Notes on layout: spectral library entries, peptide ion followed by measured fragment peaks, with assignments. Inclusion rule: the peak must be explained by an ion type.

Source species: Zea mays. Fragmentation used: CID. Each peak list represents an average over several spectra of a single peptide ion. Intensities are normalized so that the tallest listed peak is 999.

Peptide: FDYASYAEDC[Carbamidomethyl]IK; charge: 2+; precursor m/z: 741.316
235.10 106 a(2)
263.10 170 b(2)
420.22 97 y(3)
426.16 393 b(3)
469.20 63 a(4)
497.19 161 b(4)
535.25 145 y(4)
566.22 96 b(5)-H2O
584.23 130 b(5)
664.29 311 y(5)
732.30 82 parent-H2O 2+
735.32 752 y(6)
898.39 544 y(7)
967.41 61 y(8)-H2O
985.42 999 y(8)
1056.45 549 y(9)
1219.52 155 y(10)
1334.54 55 y(11)
Probability: 0.99